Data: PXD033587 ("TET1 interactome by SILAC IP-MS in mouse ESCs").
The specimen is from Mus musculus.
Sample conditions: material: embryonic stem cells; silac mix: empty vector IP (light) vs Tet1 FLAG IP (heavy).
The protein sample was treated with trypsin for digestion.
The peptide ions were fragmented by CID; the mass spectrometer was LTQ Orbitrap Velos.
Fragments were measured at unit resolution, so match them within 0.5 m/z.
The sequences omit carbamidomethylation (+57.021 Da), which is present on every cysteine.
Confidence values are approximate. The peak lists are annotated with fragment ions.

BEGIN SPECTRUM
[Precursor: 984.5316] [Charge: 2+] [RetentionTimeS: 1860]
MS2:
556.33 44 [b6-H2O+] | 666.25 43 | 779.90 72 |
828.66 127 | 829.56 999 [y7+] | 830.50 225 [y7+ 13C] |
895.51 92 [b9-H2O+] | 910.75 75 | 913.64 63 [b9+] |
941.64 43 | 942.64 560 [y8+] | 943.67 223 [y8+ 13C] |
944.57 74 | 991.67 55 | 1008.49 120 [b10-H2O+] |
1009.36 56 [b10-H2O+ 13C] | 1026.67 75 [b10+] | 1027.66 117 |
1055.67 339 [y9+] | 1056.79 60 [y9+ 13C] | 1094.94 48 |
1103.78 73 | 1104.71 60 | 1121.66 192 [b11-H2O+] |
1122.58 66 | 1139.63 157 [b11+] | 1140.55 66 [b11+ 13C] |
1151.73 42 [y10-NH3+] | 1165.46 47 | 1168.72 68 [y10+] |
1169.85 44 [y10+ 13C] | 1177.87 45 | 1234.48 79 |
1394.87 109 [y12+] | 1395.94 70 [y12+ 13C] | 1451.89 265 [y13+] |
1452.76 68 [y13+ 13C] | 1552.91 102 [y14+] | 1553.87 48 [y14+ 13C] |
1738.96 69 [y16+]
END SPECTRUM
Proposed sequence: TQDATGPELILPASIEFR[Label:13C(6)15N(4)]
Estimated confidence: very likely
Chemical formula: C81[13C]6H140N18[15N]4O29 | Calculated mass: 1967.0239 Da | Mass error: +12.6 ppm | Bond coverage: 8 of 17 | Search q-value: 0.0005 | From protein: Afadin (Afdn, Q9QZQ1) | Location: 591-608 | Precursor neutral mass: 1967.049 Da | Residues whose order the peaks leave open: T1-Q2, D3-A4, P7-E8, P12-R18